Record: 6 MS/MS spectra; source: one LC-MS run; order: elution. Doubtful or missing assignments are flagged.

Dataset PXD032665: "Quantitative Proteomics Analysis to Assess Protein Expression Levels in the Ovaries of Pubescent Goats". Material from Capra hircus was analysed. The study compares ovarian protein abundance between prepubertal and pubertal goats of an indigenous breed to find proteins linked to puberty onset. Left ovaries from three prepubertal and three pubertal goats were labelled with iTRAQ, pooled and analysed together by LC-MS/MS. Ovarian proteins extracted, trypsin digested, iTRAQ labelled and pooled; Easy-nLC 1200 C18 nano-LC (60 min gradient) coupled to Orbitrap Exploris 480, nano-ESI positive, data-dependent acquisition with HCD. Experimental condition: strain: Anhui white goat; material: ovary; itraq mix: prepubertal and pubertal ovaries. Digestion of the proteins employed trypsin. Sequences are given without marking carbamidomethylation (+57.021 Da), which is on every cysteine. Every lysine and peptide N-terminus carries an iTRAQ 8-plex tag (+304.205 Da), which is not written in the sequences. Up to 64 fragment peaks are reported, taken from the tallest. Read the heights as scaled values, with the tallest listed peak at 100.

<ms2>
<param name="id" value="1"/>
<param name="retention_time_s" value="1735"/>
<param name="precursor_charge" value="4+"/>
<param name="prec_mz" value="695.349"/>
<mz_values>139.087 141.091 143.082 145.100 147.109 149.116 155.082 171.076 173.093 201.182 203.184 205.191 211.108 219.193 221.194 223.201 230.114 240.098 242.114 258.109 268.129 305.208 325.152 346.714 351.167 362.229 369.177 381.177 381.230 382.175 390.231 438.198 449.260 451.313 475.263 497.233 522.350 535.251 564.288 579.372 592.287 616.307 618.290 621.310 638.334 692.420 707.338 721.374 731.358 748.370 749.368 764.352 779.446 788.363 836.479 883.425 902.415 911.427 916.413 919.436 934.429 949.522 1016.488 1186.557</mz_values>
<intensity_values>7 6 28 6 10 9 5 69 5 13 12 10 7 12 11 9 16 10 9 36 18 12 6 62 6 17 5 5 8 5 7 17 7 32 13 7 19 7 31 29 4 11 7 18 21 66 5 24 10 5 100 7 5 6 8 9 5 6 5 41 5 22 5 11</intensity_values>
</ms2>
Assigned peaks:
- y1+ +K, 451.313
- y2+ +A, 522.350
- y3+ +G, 579.372
- y4+ +P[Oxidation], 692.420
- y4++, 346.714
- y5+ +S, 779.446
- y5++, 390.231
- y6+ +G, 836.479
- y7+ +P[Oxidation], 949.522
- y7++, 475.263
- b1+ +G, 362.229
- b2+ +S, 449.260
- b3+ +D, 564.288
- b4+ +G, 621.310
- b5+ +Q, 749.368
- b7+ +P[Oxidation]G, 919.436
- b8+ +P, 1016.488
- b10+ +P[Oxidation]G, 1186.557
- b5-H2O+, 731.358
- b7-NH3+, 902.415
- a5+, 721.374
- internal P[Oxidation]G-CO, 143.082
- internal GP, 155.082
- internal P[Oxidation]G, 171.076
- internal TA, 173.093
- internal PP[Oxidation], 211.108
- internal GTA, 230.114
- internal P[Oxidation]GS-H2O, 240.098
- internal QP[Oxidation], 242.114
- internal P[Oxidation]GS, 258.109
- internal P[Oxidation]GP, 268.129
- internal PP[Oxidation]GT, 369.177
- internal P[Oxidation]GPP[Oxidation], 381.177
- internal P[Oxidation]GPP[Oxidation]G, 438.198
- internal PP[Oxidation]GTAG, 497.233
- internal P[Oxidation]GPP[Oxidation]GP, 535.251
- tag ion, 305.208
Best candidate: GSDGQP[Oxidation]GPP[Oxidation]GPP[Oxidation]GTAGFP[Oxidation]GSP[Oxidation]GAK
Confidence in the match: moderate, 70%
Alternative assignments: none

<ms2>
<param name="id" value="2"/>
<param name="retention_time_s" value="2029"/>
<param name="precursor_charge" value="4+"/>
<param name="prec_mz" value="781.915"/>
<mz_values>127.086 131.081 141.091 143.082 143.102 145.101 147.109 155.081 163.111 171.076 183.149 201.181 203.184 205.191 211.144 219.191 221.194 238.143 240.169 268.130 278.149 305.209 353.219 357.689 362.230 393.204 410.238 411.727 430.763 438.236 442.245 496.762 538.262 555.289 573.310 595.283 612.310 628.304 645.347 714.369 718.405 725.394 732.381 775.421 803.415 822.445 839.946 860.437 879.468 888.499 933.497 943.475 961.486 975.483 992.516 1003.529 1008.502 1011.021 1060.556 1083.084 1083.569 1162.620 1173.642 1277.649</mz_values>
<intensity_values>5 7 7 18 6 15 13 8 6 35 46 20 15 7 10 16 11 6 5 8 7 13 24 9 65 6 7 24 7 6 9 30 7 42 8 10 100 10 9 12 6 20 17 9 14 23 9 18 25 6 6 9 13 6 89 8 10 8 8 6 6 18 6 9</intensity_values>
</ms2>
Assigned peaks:
- y4+, 442.245
- y5+ +P[Oxidation], 555.289
- y5++, 278.149
- y6+ +G, 612.310
- y7+ +I, 725.394
- y8+ +P, 822.445
- y8++, 411.727
- y9+ +G, 879.468
- y10+ +P[Oxidation], 992.516
- y10++, 496.762
- y12+ +GL, 1162.620
- b1+ +G, 362.230
- b4+ +P[Oxidation]P[Oxidation]G, 645.347
- b5+ +S, 732.381
- b6+ +A, 803.415
- b7+ +G, 860.437
- b8+ +T, 961.486
- b12++, 839.946
- y5-NH3+, 538.262
- y6-NH3+, 595.283
- y10-NH3+, 975.483
- b5-H2O+, 714.369
- b8-H2O+, 943.475
- a6+, 775.421
- a8+, 933.497
- internal GP-CO, 127.086
- internal P[Oxidation]G-CO, 143.082
- internal GP, 155.081
- internal P[Oxidation]G, 171.076
- internal PI-CO, 183.149
- internal PI, 211.144
- internal P[Oxidation]GP, 268.130
- internal P[Oxidation]GPIG, 438.236
- internal P[Oxidation]GKD, 718.405
Best candidate: GP[Oxidation]P[Oxidation]GSAGTP[Oxidation]GKDGLNGLP[Oxidation]GPIGP[Oxidation]P[Oxidation]GPR
Confidence in the match: low, 60%
Alternative assignments: GP[Oxidation]P[Oxidation]GSAGTP[Oxidation]GKDGLNGLP[Oxidation]GPIGPP[Oxidation]GP[Oxidation]R (very low, 10%)
Localization is not certain.

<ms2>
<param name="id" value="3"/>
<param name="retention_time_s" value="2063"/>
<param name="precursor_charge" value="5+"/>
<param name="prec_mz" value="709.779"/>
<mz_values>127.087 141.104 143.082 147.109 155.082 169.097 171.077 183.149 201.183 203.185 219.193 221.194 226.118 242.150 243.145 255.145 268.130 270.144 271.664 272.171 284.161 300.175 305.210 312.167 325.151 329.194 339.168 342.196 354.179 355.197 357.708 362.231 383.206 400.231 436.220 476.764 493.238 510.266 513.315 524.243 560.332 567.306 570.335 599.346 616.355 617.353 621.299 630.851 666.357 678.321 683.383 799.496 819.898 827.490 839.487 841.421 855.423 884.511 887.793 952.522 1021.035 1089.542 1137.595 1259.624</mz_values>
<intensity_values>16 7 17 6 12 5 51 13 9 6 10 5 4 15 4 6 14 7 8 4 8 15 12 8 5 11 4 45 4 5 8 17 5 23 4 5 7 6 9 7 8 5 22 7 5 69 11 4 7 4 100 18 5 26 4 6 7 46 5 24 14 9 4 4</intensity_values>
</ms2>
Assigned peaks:
- y2+ +PR, 272.171
- y3+ +G, 329.194
- y4+ +A, 400.231
- y5+ +I, 513.315
- y6+ +G, 570.335
- y7+ +P[Oxidation], 683.383
- y7++, 342.196
- y9+ +GV, 839.487
- y10+ +P[Oxidation], 952.522
- y10++, 476.764
- y13+ +GGA, 1137.595
- y19++, 1021.035
- y26+++, 887.793
- b1+ +G, 362.231
- b3+ +PT, 560.332
- b4+ +G, 617.353
- b6+ +PI, 827.490
- b7+ +G, 884.511
- y2-NH3+, 255.145
- y3-NH3+, 312.167
- y4-NH3+, 383.206
- y7-NH3+, 666.357
- b4-H2O+, 599.346
- a6+, 799.496
- internal GP-CO, 127.087
- internal P[Oxidation]G-CO, 143.082
- internal GP, 155.082
- internal PA, 169.097
- internal P[Oxidation]G, 171.077
- internal GPA, 226.118
- internal GIA, 242.150
- internal GPP[Oxidation], 268.130
- internal P[Oxidation]GV, 270.144
- internal P[Oxidation]GI, 284.161
- internal GPP[Oxidation]G, 325.151
- internal P[Oxidation]GPA, 339.168
- internal PAGQ, 354.179
- internal P[Oxidation]GIA, 355.197
- internal PP[Oxidation]GPA, 436.220
- internal PP[Oxidation]GPAG, 493.238
- internal P[Oxidation]GPAGQ, 524.243
- tag ion, 305.210
Best candidate: GPTGPIGPP[Oxidation]GPAGQP[Oxidation]GDKGEGGAP[Oxidation]GVP[Oxidation]GIAGPR
Confidence in the match: low, 60%
Alternative assignments: none

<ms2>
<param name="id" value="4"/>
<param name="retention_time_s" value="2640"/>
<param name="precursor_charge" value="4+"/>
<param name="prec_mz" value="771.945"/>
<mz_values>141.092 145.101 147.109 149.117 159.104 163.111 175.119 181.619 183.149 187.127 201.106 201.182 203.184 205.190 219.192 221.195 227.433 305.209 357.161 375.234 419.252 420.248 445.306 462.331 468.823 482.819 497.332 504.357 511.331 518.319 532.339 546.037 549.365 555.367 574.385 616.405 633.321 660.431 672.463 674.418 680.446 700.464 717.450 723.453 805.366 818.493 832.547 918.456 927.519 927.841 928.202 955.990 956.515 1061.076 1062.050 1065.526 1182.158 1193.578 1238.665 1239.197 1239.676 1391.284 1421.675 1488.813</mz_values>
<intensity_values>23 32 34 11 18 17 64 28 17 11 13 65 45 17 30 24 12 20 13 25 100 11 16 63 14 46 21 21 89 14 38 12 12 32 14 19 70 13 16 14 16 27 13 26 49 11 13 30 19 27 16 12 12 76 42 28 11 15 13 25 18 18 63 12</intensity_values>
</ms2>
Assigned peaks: none
Best candidate: no peptide assigned

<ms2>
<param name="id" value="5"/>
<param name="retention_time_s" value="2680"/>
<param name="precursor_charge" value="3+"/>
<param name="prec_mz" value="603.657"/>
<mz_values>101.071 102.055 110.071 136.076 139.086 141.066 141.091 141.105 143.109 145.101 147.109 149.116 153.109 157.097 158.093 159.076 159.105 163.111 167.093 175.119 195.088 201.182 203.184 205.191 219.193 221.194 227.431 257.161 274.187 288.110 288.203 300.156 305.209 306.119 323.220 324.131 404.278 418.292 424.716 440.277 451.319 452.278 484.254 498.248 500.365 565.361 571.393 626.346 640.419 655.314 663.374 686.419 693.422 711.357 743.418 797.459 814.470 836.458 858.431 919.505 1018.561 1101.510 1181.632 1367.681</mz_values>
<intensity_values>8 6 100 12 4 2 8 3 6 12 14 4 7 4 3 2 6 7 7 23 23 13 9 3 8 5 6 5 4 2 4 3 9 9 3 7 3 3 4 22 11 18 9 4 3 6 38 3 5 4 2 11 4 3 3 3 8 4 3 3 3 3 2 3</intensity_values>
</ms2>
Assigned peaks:
- y1+ +R, 175.119
- y2+ +V, 274.187
- y4+ +LI, 500.365
- y5+ +A, 571.393
- y6+ +N[Deamidated], 686.419
- y7+ +Q, 814.470
- y9+ +GF, 1018.561
- y10+ +Y, 1181.632
- y12+ +GE, 1367.681
- b5++, 424.716
- b6++ +F, 498.248
- b9++ +QN[Deamidated]A, 655.314
- y1-NH3+, 158.093
- y2-NH3+, 257.161
- y7-NH3+, 797.459
- internal N[Deamidated]AL, 300.156
- imm Q, 101.071
- imm E, 102.055
- imm H, 110.071
- imm Y, 136.076
Best candidate: HGEYGFQN[Deamidated]ALIVR
Confidence in the match: very high, 99%
Alternative assignments: none
Modified residues: deamidation on N8 | Theoretical neutral mass: 1807.9524 Da

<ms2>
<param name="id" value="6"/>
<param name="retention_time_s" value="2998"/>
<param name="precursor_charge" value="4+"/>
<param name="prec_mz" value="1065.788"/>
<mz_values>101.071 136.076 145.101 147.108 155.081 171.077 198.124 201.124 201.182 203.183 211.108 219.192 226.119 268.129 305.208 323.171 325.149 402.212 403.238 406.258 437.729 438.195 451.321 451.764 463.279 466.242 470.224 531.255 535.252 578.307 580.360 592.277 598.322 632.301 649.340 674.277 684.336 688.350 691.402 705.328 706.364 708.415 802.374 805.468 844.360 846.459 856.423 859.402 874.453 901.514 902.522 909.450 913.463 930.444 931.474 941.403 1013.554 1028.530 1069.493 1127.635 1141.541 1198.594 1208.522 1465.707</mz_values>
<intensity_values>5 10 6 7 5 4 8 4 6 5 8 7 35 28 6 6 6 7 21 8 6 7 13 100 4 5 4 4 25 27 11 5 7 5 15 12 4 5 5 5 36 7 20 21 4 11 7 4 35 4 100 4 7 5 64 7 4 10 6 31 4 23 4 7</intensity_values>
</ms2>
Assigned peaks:
- y2+ +EK, 580.360
- y3+ +Q, 708.415
- y4+ +P, 805.468
- y4++, 403.238
- y5+ +P, 902.522
- y5++, 451.764
- y7+ +PQ, 1127.635
- b1+ +T, 406.258
- b2+ +G, 463.279
- b3+ +D, 578.307
- b4+ +A, 649.340
- b5+ +G, 706.364
- b7+ +PA, 874.453
- b8+ +G, 931.474
- b9+ +P, 1028.530
- b11+ +P[Oxidation]G, 1198.594
- b14+ +PP[Oxidation]G, 1465.707
- y6-NH3+, 1013.554
- b5-H2O+, 688.350
- b8-H2O+, 913.463
- a7+, 846.459
- internal GP, 155.081
- internal P[Oxidation]G, 171.077
- internal PQ-CO, 198.124
- internal LS, 201.124
- internal PP[Oxidation], 211.108
- internal PQ, 226.119
- internal GPP[Oxidation], 268.129
- internal PQP, 323.171
- internal GPP[Oxidation]G, 325.149
- internal P[Oxidation]GPP[Oxidation]G, 438.195
- internal PP[Oxidation]GPP[Oxidation]G, 535.252
- imm Q, 101.071
- imm Y, 136.076
- tag ion, 305.208
Best candidate: TGDAGPAGPP[Oxidation]GPP[Oxidation]GPP[Oxidation]GPP[Oxidation]GPPSGGYDLSFLPQPPQEK
Confidence in the match: very low, 30%
Alternative assignments: none